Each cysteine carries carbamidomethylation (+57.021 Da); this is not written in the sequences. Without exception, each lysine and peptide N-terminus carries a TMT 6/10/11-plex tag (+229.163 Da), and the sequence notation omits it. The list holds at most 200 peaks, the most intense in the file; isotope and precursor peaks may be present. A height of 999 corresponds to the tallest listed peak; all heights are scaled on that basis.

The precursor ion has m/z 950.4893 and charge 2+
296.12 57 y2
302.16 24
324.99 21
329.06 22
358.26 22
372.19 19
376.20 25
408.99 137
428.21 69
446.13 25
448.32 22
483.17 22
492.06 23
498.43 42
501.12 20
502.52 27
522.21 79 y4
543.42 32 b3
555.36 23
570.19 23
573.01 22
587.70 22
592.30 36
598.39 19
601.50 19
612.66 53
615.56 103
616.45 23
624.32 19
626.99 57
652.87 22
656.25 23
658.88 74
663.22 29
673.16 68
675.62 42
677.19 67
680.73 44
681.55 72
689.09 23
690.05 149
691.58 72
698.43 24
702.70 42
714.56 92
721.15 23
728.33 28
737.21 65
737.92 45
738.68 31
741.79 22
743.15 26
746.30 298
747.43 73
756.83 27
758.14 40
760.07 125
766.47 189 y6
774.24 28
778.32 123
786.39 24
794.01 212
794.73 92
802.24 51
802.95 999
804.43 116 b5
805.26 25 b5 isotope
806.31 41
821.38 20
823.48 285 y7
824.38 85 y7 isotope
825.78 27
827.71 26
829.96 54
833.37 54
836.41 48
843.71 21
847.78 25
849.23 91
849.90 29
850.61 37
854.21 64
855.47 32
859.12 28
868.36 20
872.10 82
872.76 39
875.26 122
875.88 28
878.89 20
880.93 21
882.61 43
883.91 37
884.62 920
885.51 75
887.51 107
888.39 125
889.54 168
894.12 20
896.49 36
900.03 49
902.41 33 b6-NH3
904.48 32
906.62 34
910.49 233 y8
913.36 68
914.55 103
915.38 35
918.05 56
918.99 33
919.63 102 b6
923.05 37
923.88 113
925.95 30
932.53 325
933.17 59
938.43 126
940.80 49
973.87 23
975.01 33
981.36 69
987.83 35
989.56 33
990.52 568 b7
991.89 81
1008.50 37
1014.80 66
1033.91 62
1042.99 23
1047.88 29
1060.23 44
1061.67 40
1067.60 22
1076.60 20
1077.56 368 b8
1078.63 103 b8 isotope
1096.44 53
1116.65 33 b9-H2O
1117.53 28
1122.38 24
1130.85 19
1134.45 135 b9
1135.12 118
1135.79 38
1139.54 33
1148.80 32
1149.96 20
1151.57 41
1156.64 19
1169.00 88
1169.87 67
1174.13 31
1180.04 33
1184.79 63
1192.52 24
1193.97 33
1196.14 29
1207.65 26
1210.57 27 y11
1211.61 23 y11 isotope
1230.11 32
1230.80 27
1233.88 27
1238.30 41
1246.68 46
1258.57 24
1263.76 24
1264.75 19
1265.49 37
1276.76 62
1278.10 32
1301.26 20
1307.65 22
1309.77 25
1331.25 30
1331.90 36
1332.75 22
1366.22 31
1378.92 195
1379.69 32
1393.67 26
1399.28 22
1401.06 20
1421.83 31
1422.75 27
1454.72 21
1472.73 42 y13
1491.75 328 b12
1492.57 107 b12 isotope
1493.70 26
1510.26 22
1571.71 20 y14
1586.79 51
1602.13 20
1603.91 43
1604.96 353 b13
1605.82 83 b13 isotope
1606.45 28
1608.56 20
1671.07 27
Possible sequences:
#1 VVDFNDASGPFLLYN - 99%
Modified residues: only the fixed ones; Formula: C86[13C]4H131N18[15N]O26; Mass error: +1.2 ppm; Intensity explained: 25%; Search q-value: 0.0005; Source protein: arginine--tRNA ligase (PAPYR_3916, A0ABQ8UKX4); Species: Paratrimastix pyriformis; Measured neutral mass: 1898.964 Da; Peptide ends: one end was not made by the enzyme

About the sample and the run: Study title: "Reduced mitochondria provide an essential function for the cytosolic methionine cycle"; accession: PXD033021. The sample is from Paratrimastix pyriformis. Sample conditions: material: cells; tmt channels: differential centrifugation subcellular fractions (LOPIT). The proteins underwent trypsin digestion. The instrument in this experiment was Orbitrap Fusion; ions were fragmented by CID. The fragment scans are low resolution (about ±0.5 m/z).